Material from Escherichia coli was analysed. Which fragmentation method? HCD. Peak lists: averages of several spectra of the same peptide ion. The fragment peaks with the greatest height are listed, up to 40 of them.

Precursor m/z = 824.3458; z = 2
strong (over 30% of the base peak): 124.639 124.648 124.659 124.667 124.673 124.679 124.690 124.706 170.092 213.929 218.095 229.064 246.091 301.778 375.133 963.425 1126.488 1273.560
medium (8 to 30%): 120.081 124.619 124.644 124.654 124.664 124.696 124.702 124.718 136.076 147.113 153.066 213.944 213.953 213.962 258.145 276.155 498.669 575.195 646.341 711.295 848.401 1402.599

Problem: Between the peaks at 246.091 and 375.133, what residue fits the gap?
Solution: Observed 129.042, residue mass 129.043, matched to glutamate (E).

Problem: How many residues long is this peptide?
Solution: Residues: 13.

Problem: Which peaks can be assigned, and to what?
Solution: 147.113 (y1 +K), 276.155 (y2 +E), 646.341 (y5 +QEI), 848.401 (y7 +SD), 963.425 (y8 +D), 1126.488 (y9 +Y), 1273.560 (y10 +F), 1402.599 (y11 +E), 246.091 (b2 +NM), 375.133 (b3 +E), 258.145 (y2-H2O), 229.064 (b2-NH3), 218.095 (a2), 120.081 (F immonium), 136.076 (Y immonium)

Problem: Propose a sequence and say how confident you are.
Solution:
#1 NMEFYDSDQEIEK 99%

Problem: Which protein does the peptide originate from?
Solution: Shikimate kinase 1 (aroK, P0A6D7), residues 29 to 41.

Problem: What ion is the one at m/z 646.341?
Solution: The ion observed at m/z 646.341 is y5. It represents the last 5 residues (QEIEK), charge 1+.

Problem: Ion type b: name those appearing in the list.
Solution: b2 and b3.